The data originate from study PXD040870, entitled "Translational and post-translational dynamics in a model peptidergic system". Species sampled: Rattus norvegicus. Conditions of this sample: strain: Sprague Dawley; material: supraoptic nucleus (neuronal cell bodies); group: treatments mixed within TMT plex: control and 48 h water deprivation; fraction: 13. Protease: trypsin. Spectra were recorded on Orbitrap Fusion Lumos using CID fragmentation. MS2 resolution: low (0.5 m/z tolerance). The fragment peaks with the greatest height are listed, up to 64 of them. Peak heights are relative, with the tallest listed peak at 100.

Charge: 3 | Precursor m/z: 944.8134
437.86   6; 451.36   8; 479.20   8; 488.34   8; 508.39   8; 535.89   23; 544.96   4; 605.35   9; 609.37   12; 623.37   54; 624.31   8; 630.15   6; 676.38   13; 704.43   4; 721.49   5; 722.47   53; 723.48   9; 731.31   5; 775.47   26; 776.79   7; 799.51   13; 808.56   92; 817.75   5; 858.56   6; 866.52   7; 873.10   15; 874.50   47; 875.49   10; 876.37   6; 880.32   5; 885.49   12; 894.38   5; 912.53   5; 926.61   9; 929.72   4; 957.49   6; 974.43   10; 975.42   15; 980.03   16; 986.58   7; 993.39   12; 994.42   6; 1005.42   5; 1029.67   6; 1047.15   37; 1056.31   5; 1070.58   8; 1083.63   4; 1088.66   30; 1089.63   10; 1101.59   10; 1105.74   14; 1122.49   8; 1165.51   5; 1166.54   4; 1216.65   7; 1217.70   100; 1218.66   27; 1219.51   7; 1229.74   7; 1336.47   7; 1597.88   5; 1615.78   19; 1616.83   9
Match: [TMTpro]-GGGEAVVTLEPC[Carbamidomethyl]EGADTYVN[Deamidated]GK[TMTpro] - very high, 99%
Chemical formula: C109[13C]14H196N26[15N]4O43S; Intensity explained: 80%; Cleavages seen: 15 of 21; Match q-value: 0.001; Protein match: Kinesin-like protein KIF1A (Kif1a, F1M4A4); Protein positions: 558-579; Species: Rattus norvegicus; Residues the ladder does not order: G1-E4, P11-E13, G14-A15
Annotation:
451.36 → y1
488.34 → b8++
508.39 → y2
605.35 → b4
609.37 → b10++
623.37 → y3
624.31 → y3 M+1
676.38 → b5
704.43 → y4-H2O
722.47 → y4
723.48 → y4 M+1
775.47 → b6
799.51 → y12-H2O++
808.56 → y12++
866.52 → b15++
873.10 → y13++
874.50 → b7
875.49 → b7 M+1
885.49 → y5
929.72 → y14++
957.49 → b8-H2O
974.43 → b17++
975.42 → b8
980.03 → y15++
986.58 → y6
1029.67 → y16++
1047.15 → b18-H2O++
1083.63 → y7-H2O
1088.66 → b9
1089.63 → b9 M+1
1101.59 → y7
1105.74 → b19++ or y18-H2O++
1217.70 → b10
1218.66 → b10 M+1
1229.74 → y9
1615.78 → y12
1616.83 → y12 M+1